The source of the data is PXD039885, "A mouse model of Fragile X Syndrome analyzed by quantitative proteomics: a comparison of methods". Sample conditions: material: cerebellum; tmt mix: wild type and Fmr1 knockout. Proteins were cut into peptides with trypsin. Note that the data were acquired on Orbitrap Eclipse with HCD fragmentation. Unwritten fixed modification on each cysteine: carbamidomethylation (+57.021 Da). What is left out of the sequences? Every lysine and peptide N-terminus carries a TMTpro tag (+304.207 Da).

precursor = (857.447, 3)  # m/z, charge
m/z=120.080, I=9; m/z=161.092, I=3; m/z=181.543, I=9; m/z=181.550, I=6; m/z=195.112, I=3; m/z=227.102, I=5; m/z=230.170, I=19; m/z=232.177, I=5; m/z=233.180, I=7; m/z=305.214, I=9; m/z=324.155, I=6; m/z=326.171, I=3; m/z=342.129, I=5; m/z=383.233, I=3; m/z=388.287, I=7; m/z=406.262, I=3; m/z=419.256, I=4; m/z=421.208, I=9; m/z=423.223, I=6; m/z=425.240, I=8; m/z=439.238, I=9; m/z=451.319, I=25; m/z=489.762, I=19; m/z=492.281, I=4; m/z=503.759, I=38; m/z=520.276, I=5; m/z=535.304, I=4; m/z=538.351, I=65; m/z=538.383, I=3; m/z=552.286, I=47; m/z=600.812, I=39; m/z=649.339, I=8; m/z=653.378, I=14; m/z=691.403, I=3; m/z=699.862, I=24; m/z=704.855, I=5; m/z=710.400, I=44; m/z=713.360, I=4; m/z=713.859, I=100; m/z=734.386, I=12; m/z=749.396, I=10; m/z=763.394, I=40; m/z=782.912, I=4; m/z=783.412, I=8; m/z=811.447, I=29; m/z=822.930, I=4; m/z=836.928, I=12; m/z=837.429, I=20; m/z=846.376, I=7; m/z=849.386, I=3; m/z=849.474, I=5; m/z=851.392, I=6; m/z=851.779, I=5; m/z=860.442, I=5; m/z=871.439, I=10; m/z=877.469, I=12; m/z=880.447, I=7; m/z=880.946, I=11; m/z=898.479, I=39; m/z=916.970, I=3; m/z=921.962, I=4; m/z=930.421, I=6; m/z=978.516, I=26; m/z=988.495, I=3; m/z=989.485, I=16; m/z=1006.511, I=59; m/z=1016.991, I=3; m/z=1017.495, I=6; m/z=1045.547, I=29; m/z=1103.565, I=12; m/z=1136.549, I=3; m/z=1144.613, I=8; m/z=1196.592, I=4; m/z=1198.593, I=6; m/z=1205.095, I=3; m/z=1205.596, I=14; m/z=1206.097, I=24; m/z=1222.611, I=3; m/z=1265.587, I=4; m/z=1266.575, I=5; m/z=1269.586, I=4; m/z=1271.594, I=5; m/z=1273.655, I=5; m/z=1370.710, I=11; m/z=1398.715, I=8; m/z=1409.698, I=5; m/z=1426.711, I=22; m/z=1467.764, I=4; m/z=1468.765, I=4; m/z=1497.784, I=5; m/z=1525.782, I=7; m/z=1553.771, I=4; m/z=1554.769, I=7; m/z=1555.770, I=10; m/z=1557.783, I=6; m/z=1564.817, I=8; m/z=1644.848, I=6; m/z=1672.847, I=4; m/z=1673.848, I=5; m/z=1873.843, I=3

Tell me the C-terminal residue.
Lysine, written K.

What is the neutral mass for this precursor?
Mass (neutral) 2569.319 Da, computed as (m/z − 1.00728) × 3.

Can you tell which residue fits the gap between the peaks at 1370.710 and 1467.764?
Gap 97.054: proline (P), residue mass 97.053.

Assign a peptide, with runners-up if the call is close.
  TERGEEPPPEVFSTGDSK | very strong, 99%

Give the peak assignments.
imm F at 120.08; PP internal at 195.11; EP internal at 227.10; tag ion at 305.21; EPP internal at 324.16; PEV internal at 326.17; b1 at 406.26; EPPP internal at 421.21; PPEV internal at 423.22; b5²⁺ at 439.24; y1 at 451.32; b6²⁺ at 503.76; PPPEV internal at 520.28; b2 at 535.30; y2 at 538.35; b7²⁺ at 552.29; b8²⁺ at 600.81; b9²⁺ at 649.34; y3 at 653.38; b3 at 691.40; b10-H2O²⁺ at 704.86; y4 at 710.40; b10²⁺ at 713.86; y11²⁺ at 734.39; b11²⁺ at 763.39; y12²⁺ at 782.91; y12²⁺ 13C at 783.41; y5 at 811.45; b12²⁺ at 836.93; b12²⁺ 13C at 837.43; a5 at 849.47; b5-NH3 at 860.44; b13-H2O²⁺ at 871.44; b5 at 877.47; b13²⁺ at 880.45; b13²⁺ 13C at 880.95; y6 at 898.48; b14-H2O²⁺ at 921.96; a6 at 978.52; b6-H2O at 988.50; b6-NH3 at 989.49; b6 at 1006.51; b16²⁺ at 1016.99; b16²⁺ 13C at 1017.50; y7 at 1045.55; b7 at 1103.57; y8 at 1144.61; y9 at 1273.66; y10 at 1370.71; a10 at 1398.72; b10-NH3 at 1409.70; b10 at 1426.71; y11 at 1467.76; y11 13C at 1468.77; a11 at 1497.78; b11 at 1525.78; y12 at 1564.82; a12 at 1644.85; b12 at 1672.85; b12 13C at 1673.85

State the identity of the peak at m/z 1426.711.
The peak at m/z 1426.711 is the ion b10, which here means the first 10 residues (TERGEEPPPE), charge 1+.

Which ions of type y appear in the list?
y1, y2, y3, y4, y5, y6, y7, y8, y9, y10, y11 and y12.

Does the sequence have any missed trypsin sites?
n = 1; after R3.